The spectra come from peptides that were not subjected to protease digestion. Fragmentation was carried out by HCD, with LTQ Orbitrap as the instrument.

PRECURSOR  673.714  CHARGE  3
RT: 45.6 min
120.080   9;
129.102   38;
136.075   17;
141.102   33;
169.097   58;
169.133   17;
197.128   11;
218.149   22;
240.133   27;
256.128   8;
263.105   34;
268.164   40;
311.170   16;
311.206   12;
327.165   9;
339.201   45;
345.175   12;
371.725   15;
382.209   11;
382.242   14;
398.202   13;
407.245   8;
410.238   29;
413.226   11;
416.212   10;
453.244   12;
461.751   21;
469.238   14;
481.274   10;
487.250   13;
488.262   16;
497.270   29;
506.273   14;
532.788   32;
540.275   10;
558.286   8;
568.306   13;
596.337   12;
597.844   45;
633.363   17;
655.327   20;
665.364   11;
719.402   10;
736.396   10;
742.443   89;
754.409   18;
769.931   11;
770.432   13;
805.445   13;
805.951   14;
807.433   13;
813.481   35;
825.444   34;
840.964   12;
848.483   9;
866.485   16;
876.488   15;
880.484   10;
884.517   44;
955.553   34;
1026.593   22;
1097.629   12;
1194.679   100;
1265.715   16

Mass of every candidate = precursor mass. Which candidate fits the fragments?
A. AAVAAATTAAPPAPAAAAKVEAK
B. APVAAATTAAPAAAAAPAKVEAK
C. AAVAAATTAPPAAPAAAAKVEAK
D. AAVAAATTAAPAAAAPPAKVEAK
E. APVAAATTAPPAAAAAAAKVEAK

The answer is APVAAATTAAPAAAAAPAKVEAK, option B.

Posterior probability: 90%
Other contenders: PAVAAATTAAPAAAAAPAKVEAK (10%)
What each peak is, assuming the first:
129.102	y1-H2O
141.102	a2
169.097	b2
169.133	internal PV-CO
197.128	internal PV
218.149	y2
240.133	internal AAP
268.164	b3
311.170	internal AAPA
311.206	a4
339.201	b4
345.175	internal AATT
371.725	y7 2+
382.209	internal PAAAA
382.242	a5
407.245	y8 2+
410.238	b5
453.244	internal PAAAAA
481.274	b6
596.337	internal PAKVEA
597.844	y13 2+
633.363	y14 2+
665.364	b8-H2O
719.402	y16 2+
736.396	b9-H2O
742.443	y7
754.409	b9
769.931	y17 2+
770.432	y17 2+ isotope
805.445	y18 2+
805.951	y18 2+ isotope
807.433	b10-H2O
813.481	y8
825.444	b10
840.964	y19 2+
876.488	y20 2+
884.517	y9
955.553	y10
1026.593	y11
1097.629	y12
1194.679	y13
1265.715	y14